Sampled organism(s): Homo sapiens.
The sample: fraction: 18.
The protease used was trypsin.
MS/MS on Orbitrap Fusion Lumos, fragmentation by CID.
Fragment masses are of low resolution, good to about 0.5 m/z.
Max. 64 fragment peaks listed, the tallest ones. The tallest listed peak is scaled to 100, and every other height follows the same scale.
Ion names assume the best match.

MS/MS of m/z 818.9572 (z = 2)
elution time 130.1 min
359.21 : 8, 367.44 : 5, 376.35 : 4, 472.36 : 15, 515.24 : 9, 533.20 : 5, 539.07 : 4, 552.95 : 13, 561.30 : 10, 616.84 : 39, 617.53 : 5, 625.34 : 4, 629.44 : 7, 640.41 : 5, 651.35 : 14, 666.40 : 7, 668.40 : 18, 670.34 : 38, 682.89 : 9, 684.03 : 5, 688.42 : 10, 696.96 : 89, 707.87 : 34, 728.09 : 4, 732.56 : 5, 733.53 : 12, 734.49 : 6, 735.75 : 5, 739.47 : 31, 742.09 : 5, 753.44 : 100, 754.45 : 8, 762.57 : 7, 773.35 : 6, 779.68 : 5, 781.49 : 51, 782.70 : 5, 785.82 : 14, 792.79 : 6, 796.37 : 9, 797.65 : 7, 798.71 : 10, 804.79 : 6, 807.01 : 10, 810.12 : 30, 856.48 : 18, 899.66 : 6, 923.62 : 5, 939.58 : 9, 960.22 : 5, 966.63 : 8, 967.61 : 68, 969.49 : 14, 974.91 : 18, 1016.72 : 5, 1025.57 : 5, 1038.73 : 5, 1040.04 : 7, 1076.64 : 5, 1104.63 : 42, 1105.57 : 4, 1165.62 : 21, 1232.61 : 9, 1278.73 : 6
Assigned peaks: y4 (533.20), y5 +H (670.34), y6 +W (856.48), y7 +L (969.49), y9 +PV (1165.62), y10 +L (1278.73), b1 +[TMT6plex]-E (359.21), b2 +L (472.36), b4 +PV (668.40), b5 +L (781.49), b6 +W (967.61), b7 +H (1104.63), b7^2+ (552.95), b8 +Q (1232.61), b8^2+ (616.84), b9^2+ +C[Carbamidomethyl] (696.96), b10^2+ +L (753.44), y4-H2O (515.24), b4-NH3 (651.35), a4 (640.41), a6 (939.58), a7 (1076.64), p-H2O^2+ (810.12), b7 isotope (1105.57)
Candidates, best first:
1. [TMT6plex]-ELPVLWHQC[Carbamidomethyl]LL (secure, 99%)
Molecular formula: C74[13C]4H122N17[15N]O18S; Calculated mass: 1635.9010 Da; Error: -0.7 ppm; Bond coverage: 9 of 10; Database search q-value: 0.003; Neutral mass: 1635.900 Da; Peptide ends: one end was not made by the enzyme; Stretches of unproven order: P3-V4